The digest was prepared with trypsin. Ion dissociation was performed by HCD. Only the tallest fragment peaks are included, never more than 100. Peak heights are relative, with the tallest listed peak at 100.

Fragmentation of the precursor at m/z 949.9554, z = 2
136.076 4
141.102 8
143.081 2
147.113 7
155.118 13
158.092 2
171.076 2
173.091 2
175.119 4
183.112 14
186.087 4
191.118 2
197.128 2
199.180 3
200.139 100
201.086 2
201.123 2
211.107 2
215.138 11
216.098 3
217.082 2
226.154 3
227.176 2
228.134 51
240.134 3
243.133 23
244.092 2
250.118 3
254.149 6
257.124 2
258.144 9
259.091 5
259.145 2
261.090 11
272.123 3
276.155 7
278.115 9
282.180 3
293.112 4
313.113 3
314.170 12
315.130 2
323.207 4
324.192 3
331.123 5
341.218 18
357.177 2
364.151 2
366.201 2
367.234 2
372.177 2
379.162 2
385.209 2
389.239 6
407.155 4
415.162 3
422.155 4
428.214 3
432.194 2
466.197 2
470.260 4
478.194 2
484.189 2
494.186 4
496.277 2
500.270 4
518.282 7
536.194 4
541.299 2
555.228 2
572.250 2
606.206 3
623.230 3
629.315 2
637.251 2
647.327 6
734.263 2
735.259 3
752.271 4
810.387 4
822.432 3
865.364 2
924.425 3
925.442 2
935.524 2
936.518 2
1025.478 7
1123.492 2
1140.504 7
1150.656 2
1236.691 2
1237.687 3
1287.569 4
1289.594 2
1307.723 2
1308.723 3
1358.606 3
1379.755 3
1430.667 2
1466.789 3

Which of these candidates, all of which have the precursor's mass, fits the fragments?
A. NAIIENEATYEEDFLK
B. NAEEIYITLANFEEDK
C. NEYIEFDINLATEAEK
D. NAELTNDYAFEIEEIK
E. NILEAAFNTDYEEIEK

Option E, NILEAAFNTDYEEIEK.

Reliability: near certain, 99%
Peak identities:
y1 147.113
y2 276.155
y3 389.239
y4 518.282
y5 647.327
y6 810.387
y9 1140.504
y10 1287.569
y11 1358.606
b2 228.134
b3 341.218
b4 470.260
b5 541.299
y2-H2O 258.144
y4-H2O 500.270
y5-H2O 629.315
b2-NH3 211.107
b3-H2O 323.207
b3-NH3 324.192
a2 200.139
AA internal 143.081
EA-CO internal 173.091
IL-CO internal 199.180
EA internal 201.086
LE-CO internal 215.138
NT internal 216.098
TD internal 217.082
IL internal 227.176
LE internal 243.133
EE internal 259.091
EAA internal 272.123
YE internal 293.112
NTD-H2O internal 313.113
LEA internal 314.170
NTD internal 331.123
EEI internal 372.177
LEAA internal 385.209
YEE internal 422.155
FNTD internal 478.194
NTDY internal 494.186
imm(Y) 136.076